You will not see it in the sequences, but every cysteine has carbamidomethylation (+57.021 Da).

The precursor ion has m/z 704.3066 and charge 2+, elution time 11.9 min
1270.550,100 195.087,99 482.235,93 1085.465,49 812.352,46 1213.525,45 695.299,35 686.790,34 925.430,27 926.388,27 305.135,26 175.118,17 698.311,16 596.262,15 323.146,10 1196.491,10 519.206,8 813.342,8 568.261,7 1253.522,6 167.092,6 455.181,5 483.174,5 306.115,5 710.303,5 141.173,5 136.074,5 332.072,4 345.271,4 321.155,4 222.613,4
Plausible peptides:
* HGQCINTDGSYR (prob. 0.99)
Formula: C56H86N20O21S; Theoretical neutral mass: 1406.5997 Da; Matched intensity: 91%; Cleavages seen: 8 of 11; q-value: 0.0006; Protein match: Fibrillin-1 (FBN1, P35555); Location: 2139-2150; Residues whose order the peaks leave open: T7-D8, G9-Y11
Annotation:
136.074,imm Y
167.092,a2
175.118,y1
195.087,b2
305.135,b3-H2O
306.115,b3-NH3
321.155,y2-NH3
323.146,b3
455.181,b8-NH3 2+
482.235,y4
483.174,b4
568.261,a5
596.262,b5
695.299,precursor-H2O 2+
698.311,y6
710.303,b6
812.352,y7
925.430,y8
926.388,b8
1085.465,y9
1196.491,y10-NH3
1213.525,y10
1253.522,y11-NH3
1270.550,y11

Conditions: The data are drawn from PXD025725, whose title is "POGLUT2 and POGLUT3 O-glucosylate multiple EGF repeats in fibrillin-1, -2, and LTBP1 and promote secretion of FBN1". Species of origin: Homo sapiens. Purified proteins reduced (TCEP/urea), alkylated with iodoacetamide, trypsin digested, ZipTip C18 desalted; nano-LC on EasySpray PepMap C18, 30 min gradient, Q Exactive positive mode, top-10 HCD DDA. Sample conditions: strain: HEK293T; material: recombinant protein purified from conditioned medium; genotype: POGLUT2 and POGLUT3 double knockout; protein: FBN1 C-terminal fragment. Digestion of the proteins employed trypsin. Acquisition details: instrument Q Exactive, fragmentation HCD.